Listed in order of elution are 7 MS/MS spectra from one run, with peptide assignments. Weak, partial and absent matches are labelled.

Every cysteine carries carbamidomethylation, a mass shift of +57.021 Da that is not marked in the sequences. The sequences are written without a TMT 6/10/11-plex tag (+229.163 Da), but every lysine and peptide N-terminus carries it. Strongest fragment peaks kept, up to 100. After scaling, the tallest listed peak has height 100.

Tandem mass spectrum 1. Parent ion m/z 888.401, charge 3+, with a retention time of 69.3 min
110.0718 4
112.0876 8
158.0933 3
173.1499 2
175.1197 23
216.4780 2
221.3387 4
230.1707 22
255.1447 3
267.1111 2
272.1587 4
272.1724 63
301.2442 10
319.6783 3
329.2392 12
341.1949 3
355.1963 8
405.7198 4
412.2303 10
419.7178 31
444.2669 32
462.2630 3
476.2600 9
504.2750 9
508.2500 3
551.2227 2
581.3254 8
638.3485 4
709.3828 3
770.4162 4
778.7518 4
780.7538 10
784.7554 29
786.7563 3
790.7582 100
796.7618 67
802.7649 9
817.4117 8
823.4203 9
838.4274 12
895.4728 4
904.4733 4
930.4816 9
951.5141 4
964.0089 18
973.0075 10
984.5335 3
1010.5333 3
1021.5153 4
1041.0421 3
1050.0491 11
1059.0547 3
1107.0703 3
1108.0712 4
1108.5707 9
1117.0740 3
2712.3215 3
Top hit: VDHGAEIITQS(ph)PSRSS(ph)VAS(ph)PR
Conf.: 0.25
Competing matches: VDHGAEIITQSPSRS(ph)S(ph)VAS(ph)PR [0.15]; VDHGAEIITQSPS(ph)RSS(ph)VAS(ph)PR [0.10]; VDHGAEIITQS(ph)PSRS(ph)SVAS(ph)PR [0.10]; other [0.40]
Assignments under the best match: 175.1197 -> y1 | 272.1724 -> y2 | 329.2392 -> b1 | 444.2669 -> b2 | 581.3254 -> b3 | 638.3485 -> b4 | 319.6783 -> b4²⁺ | 709.3828 -> b5 | 355.1963 -> b5²⁺ | 838.4274 -> b6 | 419.7178 -> b6²⁺ | 951.5141 -> b7 | 476.2600 -> b7²⁺ | 158.0933 -> y1-NH3 | 255.1447 -> y2-NH3 | 341.1949 -> y3-H3PO4 | 412.2303 -> y4-H3PO4 | 895.4728 -> b15-H3PO4²⁺ | 301.2442 -> a1 | 110.0718 -> immonium H | 112.0876 -> immonium R-NH3 | 230.1707 -> tag ion

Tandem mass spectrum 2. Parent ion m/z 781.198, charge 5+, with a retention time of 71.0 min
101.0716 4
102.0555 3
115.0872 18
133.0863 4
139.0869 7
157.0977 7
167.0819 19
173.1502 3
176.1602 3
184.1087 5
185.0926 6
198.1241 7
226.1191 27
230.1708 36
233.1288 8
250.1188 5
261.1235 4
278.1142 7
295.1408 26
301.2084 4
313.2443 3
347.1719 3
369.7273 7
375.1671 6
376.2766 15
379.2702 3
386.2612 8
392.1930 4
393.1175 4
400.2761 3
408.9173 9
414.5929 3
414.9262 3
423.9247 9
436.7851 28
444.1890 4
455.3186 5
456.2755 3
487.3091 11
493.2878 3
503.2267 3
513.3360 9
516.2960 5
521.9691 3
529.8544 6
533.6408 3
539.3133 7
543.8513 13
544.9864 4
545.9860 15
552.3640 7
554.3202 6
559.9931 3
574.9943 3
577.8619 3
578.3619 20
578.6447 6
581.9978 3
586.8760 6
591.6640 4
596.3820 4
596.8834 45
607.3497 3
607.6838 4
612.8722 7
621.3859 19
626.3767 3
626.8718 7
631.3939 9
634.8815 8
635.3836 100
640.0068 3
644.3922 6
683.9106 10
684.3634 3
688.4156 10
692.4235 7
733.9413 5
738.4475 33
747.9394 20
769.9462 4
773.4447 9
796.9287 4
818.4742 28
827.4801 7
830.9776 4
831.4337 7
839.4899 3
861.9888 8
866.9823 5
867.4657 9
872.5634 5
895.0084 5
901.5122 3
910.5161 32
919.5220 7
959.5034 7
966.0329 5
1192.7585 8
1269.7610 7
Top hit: AVKDTLS(ph)NPQS(ph)PQPSPYNS(ph)PKPQHK
Conf.: 0.98
Elemental formula: C152[13C]16H272N39[15N]4O56P3 | Bond coverage: 13 of 24
Assignments: 376.2766 -> y1 | 513.3360 -> y2 | 738.4475 -> y4 | 369.7273 -> y4²⁺ | 1192.7585 -> y6 | 596.8834 -> y6²⁺ | 867.4657 -> y10²⁺ | 578.6447 -> y10³⁺ | 959.5034 -> y12²⁺ | 640.0068 -> y12³⁺ | 301.2084 -> b1 | 400.2761 -> b2 | 379.2702 -> b3²⁺ | 872.5634 -> b4 | 436.7851 -> b4²⁺ | 487.3091 -> b5²⁺ | 543.8513 -> b6²⁺ | 796.9287 -> b10²⁺ | 631.3939 -> y7-H3PO4²⁺ | 688.4156 -> y8-H3PO4²⁺ | 769.9462 -> y9-H3PO4²⁺ | 818.4742 -> y10-H3PO4²⁺ | 861.9888 -> y11-H3PO4²⁺ | 910.5161 -> y12-H3PO4²⁺ | 578.3619 -> b7-H3PO4²⁺ | 1269.7610 -> b8-H3PO4 | 635.3836 -> b8-H3PO4²⁺ | 683.9106 -> b9-H3PO4²⁺ | 747.9394 -> b10-H3PO4²⁺ | 831.4337 -> b11-H3PO4²⁺ | 157.0977 -> int(PS-CO) | 167.0819 -> int(PS-H2O) | 185.0926 -> int(PS) | 198.1241 -> int(PQ-CO) | 226.1191 -> int(PQ) | 233.1288 -> int(PY-CO) | 250.1188 -> int(YN-CO) | 261.1235 -> int(PY) | 278.1142 -> int(YN) | 375.1671 -> int(PYN) | 393.1175 -> int(PQS(ph)) | 455.3186 -> int(PK) | 101.0716 -> immonium Q | 230.1708 -> tag ion

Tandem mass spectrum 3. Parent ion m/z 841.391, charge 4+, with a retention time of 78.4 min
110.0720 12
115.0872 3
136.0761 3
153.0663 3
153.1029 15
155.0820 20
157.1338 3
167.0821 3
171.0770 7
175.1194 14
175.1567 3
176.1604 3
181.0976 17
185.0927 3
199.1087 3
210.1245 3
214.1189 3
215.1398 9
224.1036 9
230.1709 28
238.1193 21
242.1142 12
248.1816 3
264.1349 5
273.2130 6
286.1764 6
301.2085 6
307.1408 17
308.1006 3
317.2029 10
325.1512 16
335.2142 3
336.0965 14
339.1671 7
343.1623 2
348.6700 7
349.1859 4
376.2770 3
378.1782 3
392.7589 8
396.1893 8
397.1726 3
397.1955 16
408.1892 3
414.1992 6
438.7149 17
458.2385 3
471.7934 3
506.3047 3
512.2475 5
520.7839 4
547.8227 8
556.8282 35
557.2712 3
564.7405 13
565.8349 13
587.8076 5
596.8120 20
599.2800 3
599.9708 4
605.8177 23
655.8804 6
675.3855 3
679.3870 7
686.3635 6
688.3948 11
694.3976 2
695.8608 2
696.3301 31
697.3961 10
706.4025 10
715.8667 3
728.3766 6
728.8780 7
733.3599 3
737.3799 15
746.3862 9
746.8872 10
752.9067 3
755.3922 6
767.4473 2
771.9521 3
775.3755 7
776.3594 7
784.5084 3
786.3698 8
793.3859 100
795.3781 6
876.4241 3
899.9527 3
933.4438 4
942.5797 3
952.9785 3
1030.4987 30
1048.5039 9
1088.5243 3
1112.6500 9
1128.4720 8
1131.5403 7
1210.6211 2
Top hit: AGKS(ph)GTST(ph)PTTPGSTAITPGT(ph)PPSYSSR
Conf.: 0.50
Competing matches: AGKS(ph)GTSTPTT(ph)PGSTAITPGT(ph)PPSYSSR [0.20]; AGKS(ph)GTS(ph)TPTTPGSTAITPGT(ph)PPSYSSR [0.20]
Assignments under the best match: 175.1194 -> y1 | 349.1859 -> y3 | 512.2475 -> y4 | 599.2800 -> y5 | 696.3301 -> y6 | 348.6700 -> y6²⁺ | 793.3859 -> y7 | 397.1955 -> y7²⁺ | 1128.4720 -> y10 | 564.7405 -> y10²⁺ | 301.2085 -> b1 | 520.7839 -> b6²⁺ | 775.3755 -> y7-H2O | 776.3594 -> y7-NH3 | 876.4241 -> y8-H3PO4 | 438.7149 -> y8-H3PO4²⁺ | 933.4438 -> y9-H3PO4 | 1030.4987 -> y10-H3PO4 | 1131.5403 -> y11-H3PO4 | 784.5084 -> b4-H3PO4 | 392.7589 -> b4-H3PO4²⁺ | 942.5797 -> b6-H3PO4 | 471.7934 -> b6-H3PO4²⁺ | 1210.6211 -> b8-H3PO4 | 605.8177 -> b8-H3PO4²⁺ | 755.3922 -> b11-H3PO4²⁺ | 795.3781 -> b11-H2O²⁺ | 273.2130 -> a1 | 224.1036 -> int(PGS-H2O) | 242.1142 -> int(PGS) | 286.1764 -> int(TAI) | 336.0965 -> int(PGT(ph)) | 343.1623 -> int(TPGS) | 414.1992 -> int(PGSTA) | 136.0761 -> immonium Y | 230.1709 -> tag ion

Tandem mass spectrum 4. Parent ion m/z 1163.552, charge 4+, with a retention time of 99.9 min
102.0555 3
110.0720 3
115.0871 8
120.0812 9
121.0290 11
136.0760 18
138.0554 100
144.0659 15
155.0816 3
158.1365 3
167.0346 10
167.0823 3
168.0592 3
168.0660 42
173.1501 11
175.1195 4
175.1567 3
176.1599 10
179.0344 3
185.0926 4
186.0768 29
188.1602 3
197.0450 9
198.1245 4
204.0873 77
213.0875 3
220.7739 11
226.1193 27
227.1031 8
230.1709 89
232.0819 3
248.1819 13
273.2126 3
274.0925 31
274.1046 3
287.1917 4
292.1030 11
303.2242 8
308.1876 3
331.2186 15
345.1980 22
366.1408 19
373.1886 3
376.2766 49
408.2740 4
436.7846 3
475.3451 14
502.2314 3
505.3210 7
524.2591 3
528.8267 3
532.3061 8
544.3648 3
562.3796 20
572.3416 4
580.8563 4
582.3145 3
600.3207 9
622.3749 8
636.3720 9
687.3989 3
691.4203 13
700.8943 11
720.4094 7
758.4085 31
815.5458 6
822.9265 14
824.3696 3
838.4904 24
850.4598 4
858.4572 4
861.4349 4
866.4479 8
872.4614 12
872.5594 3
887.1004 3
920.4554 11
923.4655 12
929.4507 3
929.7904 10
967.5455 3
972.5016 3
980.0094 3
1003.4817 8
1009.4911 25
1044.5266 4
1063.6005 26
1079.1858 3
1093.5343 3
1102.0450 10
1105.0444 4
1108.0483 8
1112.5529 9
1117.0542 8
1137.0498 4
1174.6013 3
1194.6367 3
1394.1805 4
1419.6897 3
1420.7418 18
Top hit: DLKGPSSQEDESGGLEDSPDRGACST(ph)PEM(ox)PQFESVK via the M+1 peak
Conf.: 0.45
Competing matches: DLKGPSSQEDESGGLEDS(ph)PDRGACSTPEM(ox)PQFESVK via the M+1 peak [0.35]; DLKGPSSQEDESGGLEDSPDRGACS(ph)TPEM(ox)PQFESVK via the M+1 peak [0.15]
Assignments under the best match: 376.2766 -> y1 | 475.3451 -> y2 | 562.3796 -> y3 | 691.4203 -> y4 | 838.4904 -> y5 | 1063.6005 -> y7 | 532.3061 -> y7²⁺ | 345.1980 -> b1 | 815.5458 -> b3 | 408.2740 -> b3²⁺ | 872.5594 -> b4 | 436.7846 -> b4²⁺ | 528.8267 -> b6²⁺ | 572.3416 -> b7²⁺ | 636.3720 -> b8²⁺ | 700.8943 -> b9²⁺ | 758.4085 -> b10²⁺ | 822.9265 -> b11²⁺ | 866.4479 -> b12²⁺ | 923.4655 -> b14²⁺ | 980.0094 -> b15²⁺ | 1044.5266 -> b16²⁺ | 1102.0450 -> b17²⁺ | 929.4507 -> b23³⁺ | 544.3648 -> y3-H2O | 1093.5343 -> b17-NH3²⁺ | 1137.0498 -> b18-NH3²⁺ | 274.1046 -> int(ESG) | 373.1886 -> int(PQF) | 502.2314 -> int(PQFE) | 102.0555 -> immonium E | 120.0812 -> immonium F | 230.1709 -> tag ion | 929.7904 -> b23³⁺ iso1

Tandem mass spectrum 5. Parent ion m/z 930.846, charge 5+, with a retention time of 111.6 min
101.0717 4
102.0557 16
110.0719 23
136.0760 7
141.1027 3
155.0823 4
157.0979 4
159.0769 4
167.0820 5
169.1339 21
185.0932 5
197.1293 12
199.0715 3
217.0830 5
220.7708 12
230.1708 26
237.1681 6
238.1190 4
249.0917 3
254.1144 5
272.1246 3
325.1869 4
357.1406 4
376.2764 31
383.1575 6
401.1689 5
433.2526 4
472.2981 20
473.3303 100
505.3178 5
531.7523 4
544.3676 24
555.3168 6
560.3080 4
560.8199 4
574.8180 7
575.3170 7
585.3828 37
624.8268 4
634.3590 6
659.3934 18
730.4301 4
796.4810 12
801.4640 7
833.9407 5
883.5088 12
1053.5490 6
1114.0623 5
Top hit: IELPNST(ph)STEVEM(ox)TPSSEASEPVQN(deam)GNLSHNIEAADAPK via the M+1 peak
Conf.: 0.15
Competing matches: IELPNSTSTEVEM(ox)T(ph)PSSEASEPVQNGNLSHNIEAADAPK via the M+2 peak [0.15]; IELPNSTSTEVEM(ox)TPSSEASEPVQNGNLS(ph)HNIEAADAPK via the M+2 peak [0.05]; IELPNSTS(ph)TEVEM(ox)TPSSEASEPVQNGNLSHNIEAADAPK via the M+2 peak [0.05]; other [0.60]
Assignments under the best match: 376.2764 -> y1 | 473.3303 -> y2 | 237.1681 -> y2²⁺ | 544.3676 -> y3 | 659.3934 -> y4 | 730.4301 -> y5 | 801.4640 -> y6 | 472.2981 -> b2 | 585.3828 -> b3 | 796.4810 -> b5 | 883.5088 -> b6 | 157.0979 -> int(PS-CO) | 159.0769 -> int(AS) | 167.0820 -> int(PS-H2O) | 169.1339 -> int(PV-CO) | 185.0932 -> int(PS) | 197.1293 -> int(PV) | 199.0715 -> int(SE-H2O) | 217.0830 -> int(SE) | 249.0917 -> int(M(ox)T) | 254.1144 -> int(PSS-H2O) | 272.1246 -> int(PSS) | 325.1869 -> int(LPN) | 401.1689 -> int(PSSE) | 101.0717 -> immonium Q | 102.0557 -> immonium E | 110.0719 -> immonium H | 230.1708 -> tag ion

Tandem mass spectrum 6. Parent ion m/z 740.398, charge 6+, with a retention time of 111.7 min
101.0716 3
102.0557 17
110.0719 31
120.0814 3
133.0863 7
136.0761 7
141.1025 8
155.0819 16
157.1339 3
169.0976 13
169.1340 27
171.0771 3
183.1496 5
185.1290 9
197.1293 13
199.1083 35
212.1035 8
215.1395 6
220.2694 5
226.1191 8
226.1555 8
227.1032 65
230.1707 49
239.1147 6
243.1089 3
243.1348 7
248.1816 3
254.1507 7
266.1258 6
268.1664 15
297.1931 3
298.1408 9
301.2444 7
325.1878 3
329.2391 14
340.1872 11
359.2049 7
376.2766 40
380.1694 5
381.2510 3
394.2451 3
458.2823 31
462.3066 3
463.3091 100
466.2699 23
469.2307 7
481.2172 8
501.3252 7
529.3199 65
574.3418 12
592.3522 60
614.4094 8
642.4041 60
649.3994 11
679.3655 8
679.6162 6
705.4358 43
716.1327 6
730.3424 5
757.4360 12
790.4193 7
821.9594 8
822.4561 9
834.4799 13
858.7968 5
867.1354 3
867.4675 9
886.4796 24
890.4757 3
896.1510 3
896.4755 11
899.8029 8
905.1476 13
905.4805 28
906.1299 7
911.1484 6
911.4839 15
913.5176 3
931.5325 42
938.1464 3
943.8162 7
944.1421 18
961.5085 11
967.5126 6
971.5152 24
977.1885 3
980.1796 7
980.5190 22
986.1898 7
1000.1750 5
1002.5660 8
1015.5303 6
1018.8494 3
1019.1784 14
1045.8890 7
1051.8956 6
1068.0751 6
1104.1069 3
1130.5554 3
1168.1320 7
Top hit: VEAIPNSKSEEETS(ph)PLVTHQNPAGPVAIAPELESK via the M+1 peak
Conf.: 0.70
Competing matches: VEAIPNSKSEEETSPLVT(ph)HQNPAGPVAIAPELESK via the M+1 peak [0.15]; VEAIPNSKSEEET(ph)SPLVTHQNPAGPVAIAPELESK via the M+1 peak [0.10]
Assignments under the best match: 376.2766 -> y1 | 463.3091 -> y2 | 592.3522 -> y3 | 705.4358 -> y4 | 834.4799 -> y5 | 931.5325 -> y6 | 466.2699 -> y6²⁺ | 1002.5660 -> y7 | 329.2391 -> b1 | 458.2823 -> b2 | 529.3199 -> b3 | 642.4041 -> b4 | 649.3994 -> b8²⁺ | 757.4360 -> b10²⁺ | 821.9594 -> b11²⁺ | 886.4796 -> b12²⁺ | 943.8162 -> b21³⁺ | 1018.8494 -> b24³⁺ | 574.3418 -> y3-H2O | 913.5176 -> y6-H2O | 971.5152 -> b14-H3PO4²⁺ | 301.2444 -> a1 | 501.3252 -> a3 | 614.4094 -> a4 | 141.1025 -> int(PA-CO) | 155.0819 -> int(GP) | 157.1339 -> int(AI-CO) | 169.0976 -> int(PA) | 169.1340 -> int(PV-CO) | 185.1290 -> int(AI) | 197.1293 -> int(PV) | 199.1083 -> int(PE-CO) | 212.1035 -> int(PN) | 215.1395 -> int(EL-CO) | 226.1191 -> int(PAG) | 227.1032 -> int(PE) | 239.1147 -> int(TH) | 243.1089 -> int(QN) | 243.1348 -> int(EL) | 254.1507 -> int(GPV) | 266.1258 -> int(HQ) | 268.1664 -> int(PVA) | 298.1408 -> int(APE) | 325.1878 -> int(IPN) | 340.1872 -> int(PEL) | 380.1694 -> int(HQN) | 381.2510 -> int(PVAI) | 469.2307 -> int(PELE) | 481.2172 -> int(THQN) | 101.0716 -> immonium Q | 102.0557 -> immonium E | 110.0719 -> immonium H | 230.1707 -> tag ion | 822.4561 -> b11²⁺ iso1 | 944.1421 -> b21³⁺ iso1 | 1019.1784 -> b24³⁺ iso1

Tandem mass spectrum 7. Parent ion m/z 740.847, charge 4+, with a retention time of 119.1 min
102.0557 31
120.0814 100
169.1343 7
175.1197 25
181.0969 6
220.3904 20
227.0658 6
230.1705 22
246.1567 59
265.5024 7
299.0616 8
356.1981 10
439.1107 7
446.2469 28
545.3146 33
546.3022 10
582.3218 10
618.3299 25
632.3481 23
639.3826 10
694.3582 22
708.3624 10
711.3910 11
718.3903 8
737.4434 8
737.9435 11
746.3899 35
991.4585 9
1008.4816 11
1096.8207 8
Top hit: TDVSNFDEEFTGEAPTLS(ph)PPRDAR
Conf.: 0.60
Competing matches: TDVSNFDEEFTGEAPT(ph)LSPPRDAR [0.30]; other [0.10]
Assignments under the best match: 175.1197 -> y1 | 246.1567 -> y2 | 181.0969 -> y3²⁺ | 711.3910 -> y6 | 356.1981 -> y6²⁺ | 446.2469 -> b2 | 545.3146 -> b3 | 632.3481 -> b4 | 746.3899 -> b5 | 1008.4816 -> b7 | 694.3582 -> y6-NH3 | 546.3022 -> y10-H3PO4²⁺ | 718.3903 -> a5 | 102.0557 -> immonium E | 120.0814 -> immonium F | 230.1705 -> tag ion

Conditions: Organism of origin: Mus musculus. The digest was prepared with trypsin. Peptide fragmentation: HCD.